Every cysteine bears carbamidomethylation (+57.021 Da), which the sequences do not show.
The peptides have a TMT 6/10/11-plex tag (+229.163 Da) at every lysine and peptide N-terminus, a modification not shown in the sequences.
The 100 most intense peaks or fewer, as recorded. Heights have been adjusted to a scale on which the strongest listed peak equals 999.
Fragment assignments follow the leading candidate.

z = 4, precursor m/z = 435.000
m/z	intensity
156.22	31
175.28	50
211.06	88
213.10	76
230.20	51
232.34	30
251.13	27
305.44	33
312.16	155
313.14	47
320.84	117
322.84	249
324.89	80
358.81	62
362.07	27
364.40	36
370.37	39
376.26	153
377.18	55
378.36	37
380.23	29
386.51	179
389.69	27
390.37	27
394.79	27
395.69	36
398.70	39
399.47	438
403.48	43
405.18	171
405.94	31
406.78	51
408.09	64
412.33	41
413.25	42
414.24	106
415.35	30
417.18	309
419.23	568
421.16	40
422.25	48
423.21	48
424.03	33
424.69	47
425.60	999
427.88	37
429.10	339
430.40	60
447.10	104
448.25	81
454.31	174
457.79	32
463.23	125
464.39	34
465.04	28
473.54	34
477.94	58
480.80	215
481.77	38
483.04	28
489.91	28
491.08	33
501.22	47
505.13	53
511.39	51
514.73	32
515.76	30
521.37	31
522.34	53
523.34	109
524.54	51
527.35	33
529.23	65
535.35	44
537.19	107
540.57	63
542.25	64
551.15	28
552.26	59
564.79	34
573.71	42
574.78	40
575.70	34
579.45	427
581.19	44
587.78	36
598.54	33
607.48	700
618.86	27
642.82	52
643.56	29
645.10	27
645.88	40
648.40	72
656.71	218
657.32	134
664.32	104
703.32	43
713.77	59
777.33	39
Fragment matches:
y2 +HR 312.16
y8^2 480.80
y8^3 320.84
y9^2 +L 537.19
b2 +AL 414.24
b3 +S 501.22
b4 +Y 664.32
b9^2 607.48
b10^2 +V 656.71
b2 iso1 415.35
Best hit: ALSYLHNQGVIHR (prob. 99%)
Chemical formula: C75[13C]4H126N23[15N]O20 | Monoisotopic mass: 1735.9685 Da | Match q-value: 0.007 | Order taken from the database: A1-L2, H6-G9, H12-R13

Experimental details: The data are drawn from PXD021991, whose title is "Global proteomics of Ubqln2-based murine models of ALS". Species in the dataset: Homo sapiens and Mus musculus. Proteolysis: trypsin. Fragmentation method: CID. Fragment masses are of low resolution, good to about 0.5 m/z.